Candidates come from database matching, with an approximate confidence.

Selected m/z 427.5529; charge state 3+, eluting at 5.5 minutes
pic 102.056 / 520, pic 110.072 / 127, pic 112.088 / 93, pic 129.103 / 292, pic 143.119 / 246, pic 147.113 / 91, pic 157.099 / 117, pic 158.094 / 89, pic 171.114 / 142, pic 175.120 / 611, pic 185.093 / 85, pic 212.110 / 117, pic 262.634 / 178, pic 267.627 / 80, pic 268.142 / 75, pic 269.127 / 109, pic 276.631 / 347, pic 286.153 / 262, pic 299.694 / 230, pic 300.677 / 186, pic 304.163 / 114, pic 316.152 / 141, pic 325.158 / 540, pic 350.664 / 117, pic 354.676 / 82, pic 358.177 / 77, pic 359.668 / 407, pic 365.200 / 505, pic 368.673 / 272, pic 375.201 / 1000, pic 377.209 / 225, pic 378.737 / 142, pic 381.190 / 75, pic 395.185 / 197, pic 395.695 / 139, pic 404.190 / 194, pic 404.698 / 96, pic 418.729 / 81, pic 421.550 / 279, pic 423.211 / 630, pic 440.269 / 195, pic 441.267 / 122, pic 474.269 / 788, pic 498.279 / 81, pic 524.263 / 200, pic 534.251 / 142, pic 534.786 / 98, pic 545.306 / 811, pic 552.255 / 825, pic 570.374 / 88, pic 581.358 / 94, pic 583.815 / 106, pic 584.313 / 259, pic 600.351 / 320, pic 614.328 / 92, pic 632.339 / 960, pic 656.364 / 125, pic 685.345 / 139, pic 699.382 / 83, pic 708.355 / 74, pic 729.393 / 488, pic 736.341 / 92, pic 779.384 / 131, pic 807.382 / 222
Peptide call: ERHEPSAVAER (99%)
PTMs: none | Molecular formula: C52H85N19O19 | Precursor error: +7.8 ppm | Intensity explained: 76% | Backbone bonds with an ion: 9 of 10 | Source protein: HTH domain protein (DEACI_1286, A0A8S0WIM2) | Location: 61-71 | Protein's organism: Acididesulfobacillus acetoxydans | Observed mass: 1279.637 Da | Order taken from the database: E1-R2
Assigned peaks: 375.20 y3, 632.34 y6, 552.26 b4, 545.31 y5, 474.27 y4, 423.21 b3, 175.12 y1, 325.16 b5^2+, 102.06 a1, 365.20 y7^2+, 729.39 y7, 359.67 b6-18^2+, 276.63 b4^2+, 421.55 precursor-18^3+, 368.67 b6^2+, 286.15 b2, 143.12 int AV-28, 807.38 b7, 524.26 a4, 395.19 b7-18^2+, 404.19 b7^2+, 171.11 int AV, 316.15 b5-18^2+, 779.38 a7, 110.07 imm. H, 212.11 b3^2+, 157.10 int PS-28, 304.16 y2, 269.13 b2-17, 112.09 imm. R-17, 614.33 y6-18, 736.34 b6, 158.09 y1-17, 185.09 int PS, 267.63 b4-18^2+, 358.18 y3-17, 268.14 b2-18

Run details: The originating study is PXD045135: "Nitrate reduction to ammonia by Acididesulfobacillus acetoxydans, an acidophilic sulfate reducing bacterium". The biological material was derived from Acididesulfobacillus acetoxydans. The protease used was trypsin. Instrument = Orbitrap Exploris 480; fragmentation = HCD.